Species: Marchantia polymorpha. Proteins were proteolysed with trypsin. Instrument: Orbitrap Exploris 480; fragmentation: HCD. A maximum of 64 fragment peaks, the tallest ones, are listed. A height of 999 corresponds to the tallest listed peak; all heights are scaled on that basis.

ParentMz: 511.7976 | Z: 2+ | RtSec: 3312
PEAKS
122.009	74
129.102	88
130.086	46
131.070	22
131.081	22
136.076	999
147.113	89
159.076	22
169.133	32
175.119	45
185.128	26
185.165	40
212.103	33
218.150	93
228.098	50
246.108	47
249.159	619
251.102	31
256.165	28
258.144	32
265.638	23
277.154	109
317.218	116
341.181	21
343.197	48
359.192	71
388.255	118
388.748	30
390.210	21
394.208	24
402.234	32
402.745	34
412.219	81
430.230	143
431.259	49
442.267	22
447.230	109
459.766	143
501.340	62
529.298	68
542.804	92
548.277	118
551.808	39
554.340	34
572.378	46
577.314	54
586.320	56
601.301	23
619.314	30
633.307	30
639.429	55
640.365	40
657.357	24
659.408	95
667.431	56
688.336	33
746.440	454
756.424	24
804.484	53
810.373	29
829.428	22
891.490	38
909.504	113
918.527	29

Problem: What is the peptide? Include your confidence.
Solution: LYSSALAVAK [0.99]

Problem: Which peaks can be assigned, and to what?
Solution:
136.076 → immonium Y
249.159 → a2
746.440 → y8
388.255 → y4
317.218 → y3
909.504 → y9
277.154 → b2
659.408 → y7
218.150 → y2
147.113 → y1
129.102 → y1-H2O
359.192 → int(SSAL)
501.340 → y5
228.098 → int(SSA-H2O)
343.197 → int(SALA)
246.108 → int(SSA)
130.086 → y1-NH3
572.378 → y6
891.490 → y9-H2O
251.102 → int(YS)
256.165 → int(ALA)
185.128 → int(AL)
131.081 → int(SA-CO)
159.076 → int(SA)
Probable co-eluting peptide: RVLGQLHGGPSSC[+45.9877]SATGTNR (4+), giving y1 175.119, y3 390.210, y4 447.230, y5 548.277, b5 554.340, y6 619.314, b7 804.484, b9 918.527